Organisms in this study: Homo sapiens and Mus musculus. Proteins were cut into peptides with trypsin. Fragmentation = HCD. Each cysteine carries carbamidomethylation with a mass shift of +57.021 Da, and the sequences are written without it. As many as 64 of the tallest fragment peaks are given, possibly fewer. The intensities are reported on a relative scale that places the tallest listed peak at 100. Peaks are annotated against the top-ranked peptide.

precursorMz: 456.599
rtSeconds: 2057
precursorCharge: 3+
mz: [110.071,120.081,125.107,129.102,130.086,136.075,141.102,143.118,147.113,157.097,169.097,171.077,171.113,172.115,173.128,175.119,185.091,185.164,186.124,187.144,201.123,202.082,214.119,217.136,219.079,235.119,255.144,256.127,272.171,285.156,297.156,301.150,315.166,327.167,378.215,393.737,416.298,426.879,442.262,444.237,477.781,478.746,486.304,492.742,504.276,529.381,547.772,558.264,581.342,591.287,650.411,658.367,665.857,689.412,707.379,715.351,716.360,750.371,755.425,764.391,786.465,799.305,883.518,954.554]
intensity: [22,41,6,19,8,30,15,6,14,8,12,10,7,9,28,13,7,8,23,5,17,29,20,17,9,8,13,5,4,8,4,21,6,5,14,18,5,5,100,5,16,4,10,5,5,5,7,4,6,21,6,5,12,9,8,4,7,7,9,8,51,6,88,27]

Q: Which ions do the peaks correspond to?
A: 147.113 [y1], 416.298 [y3], 529.381 [y4], 689.412 [y5], 786.465 [y6], 393.737 [y6²⁺], 883.518 [y7], 442.262 [y7²⁺], 954.554 [y8], 477.781 [y8²⁺], 201.123 [b2], 315.166 [b3], 129.102 [y1-H2O], 130.086 [y1-NH3], 297.156 [b3-H2O], 173.128 [a2], 141.102 [internal AP-CO], 143.118 [internal VA-CO], 169.097 [internal AP], 171.113 [internal VA], 186.124 [internal NV-CO], 202.082 [internal SN], 214.119 [internal NV], 285.156 [internal NVA], 301.150 [internal SNV]

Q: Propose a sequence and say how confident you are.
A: LSNVAPPCILRK, 99%